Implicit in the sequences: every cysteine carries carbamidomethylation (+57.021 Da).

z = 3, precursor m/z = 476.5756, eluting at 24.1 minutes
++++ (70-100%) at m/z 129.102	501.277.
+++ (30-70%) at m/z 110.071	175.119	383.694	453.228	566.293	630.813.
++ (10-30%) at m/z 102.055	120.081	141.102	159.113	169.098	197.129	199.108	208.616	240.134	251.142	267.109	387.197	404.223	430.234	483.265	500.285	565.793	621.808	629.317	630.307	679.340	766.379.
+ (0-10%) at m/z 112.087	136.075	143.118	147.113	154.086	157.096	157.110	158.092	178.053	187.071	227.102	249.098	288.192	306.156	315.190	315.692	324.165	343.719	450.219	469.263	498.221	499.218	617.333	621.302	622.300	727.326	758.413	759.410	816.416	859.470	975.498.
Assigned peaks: y1 = 175.119, y4 = 404.223, y5 = 501.277, y5^2 = 251.142, y6^2 = 315.190, y7 = 758.413, y8^2 = 430.234, y11^2 = 565.793, b2 = 169.098, y1-18 = 157.110, y1-17 = 158.092, y4-17 = 387.197, y5-18 = 483.265, y12-18^2 = 621.302, a2 = 141.102, int(PEGVD) = 498.221, immonium E = 102.055, immonium R-17 = 112.087
Sequence: APEGVDTEKPSAAR - 99%
Mods: none | Monoisotopic mass: 1426.7052 Da | Explained intensity: 32% | Cleavages seen: 8 of 13 | Protein: S-adenosyl methyltransferase (RAM_02985, A0A9R0U607) | Organism: Amycolatopsis mediterranei

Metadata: Origin (species): Amycolatopsis mediterranei S699. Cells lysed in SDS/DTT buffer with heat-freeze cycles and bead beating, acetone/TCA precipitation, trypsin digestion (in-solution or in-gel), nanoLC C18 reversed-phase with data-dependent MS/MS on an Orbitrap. Sample conditions: material: cells. The protease used was trypsin. MS used: Q Exactive.